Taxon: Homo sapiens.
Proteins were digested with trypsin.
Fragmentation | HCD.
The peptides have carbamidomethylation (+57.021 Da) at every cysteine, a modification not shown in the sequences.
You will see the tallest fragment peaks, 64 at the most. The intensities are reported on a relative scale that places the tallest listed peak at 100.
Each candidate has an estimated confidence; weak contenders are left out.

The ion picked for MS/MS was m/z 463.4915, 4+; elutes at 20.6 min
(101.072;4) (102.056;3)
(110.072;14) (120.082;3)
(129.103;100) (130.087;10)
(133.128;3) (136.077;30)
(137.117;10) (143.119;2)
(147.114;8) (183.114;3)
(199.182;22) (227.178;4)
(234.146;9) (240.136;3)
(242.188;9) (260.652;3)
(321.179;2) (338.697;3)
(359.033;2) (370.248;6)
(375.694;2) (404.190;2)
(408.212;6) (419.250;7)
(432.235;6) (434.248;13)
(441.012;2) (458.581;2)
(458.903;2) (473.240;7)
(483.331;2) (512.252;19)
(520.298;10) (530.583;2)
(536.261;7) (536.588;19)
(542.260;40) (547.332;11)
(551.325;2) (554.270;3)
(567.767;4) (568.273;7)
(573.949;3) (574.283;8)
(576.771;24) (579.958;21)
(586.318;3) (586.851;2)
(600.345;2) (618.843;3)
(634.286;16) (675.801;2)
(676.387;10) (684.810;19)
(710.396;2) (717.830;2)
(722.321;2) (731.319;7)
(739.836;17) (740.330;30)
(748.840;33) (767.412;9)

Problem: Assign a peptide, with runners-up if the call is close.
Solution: LLKQTDECIRGESSSK [99%]

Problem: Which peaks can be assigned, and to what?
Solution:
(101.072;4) [imm. Q] (102.056;3) [imm. E]
(110.072;14) [unknown] (120.082;3) [unknown]
(129.103;100) [y(1)-H2O] (130.087;10) [y(1)-NH3]
(133.128;3) [unknown] (136.077;30) [unknown]
(137.117;10) [unknown] (143.119;2) [unknown]
(147.114;8) [y(1)] (183.114;3) [unknown]
(199.182;22) [a(2)] (227.178;4) [b(2)]
(234.146;9) [y(2)] (240.136;3) [unknown]
(242.188;9) [int. LK] (260.652;3) [unknown]
(321.179;2) [y(3)] (338.697;3) [unknown]
(359.033;2) [unknown] (370.248;6) [int. LKQ]
(375.694;2) [y(7)++] (404.190;2) [unknown]
(408.212;6) [y(4)] (419.250;7) [unknown]
(432.235;6) [y(8)++] (434.248;13) [unknown]
(441.012;2) [unknown] (458.581;2) [unknown]
(458.903;2) [unknown] (473.240;7) [int. KQTD]
(483.331;2) [b(4)] (512.252;19) [y(9)++]
(520.298;10) [unknown] (530.583;2) [unknown]
(536.261;7) [unknown] (536.588;19) [unknown]
(542.260;40) [y(14)+++] (547.332;11) [unknown]
(551.325;2) [unknown] (554.270;3) [unknown]
(567.767;4) [y(10)-H2O++] (568.273;7) [unknown]
(573.949;3) [unknown] (574.283;8) [unknown]
(576.771;24) [y(10)++] (579.958;21) [y(15)+++]
(586.318;3) [unknown] (586.851;2) [unknown]
(600.345;2) [unknown] (618.843;3) [unknown]
(634.286;16) [y(11)++] (675.801;2) [y(12)-H2O++]
(676.387;10) [unknown] (684.810;19) [y(12)++]
(710.396;2) [unknown] (717.830;2) [unknown]
(722.321;2) [unknown] (731.319;7) [unknown]
(739.836;17) [y(13)-H2O++] (740.330;30) [y(13)-NH3++]
(748.840;33) [y(13)++] (767.412;9) [unknown]

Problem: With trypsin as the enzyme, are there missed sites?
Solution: 2 left uncut: after K3 and R10.

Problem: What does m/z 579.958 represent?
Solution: The peak at m/z 579.958 is assigned to y(15)+++, which represents the last 15 residues (LKQTDECIRGESSSK), charge 3+.

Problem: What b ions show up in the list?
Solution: b2 and b4.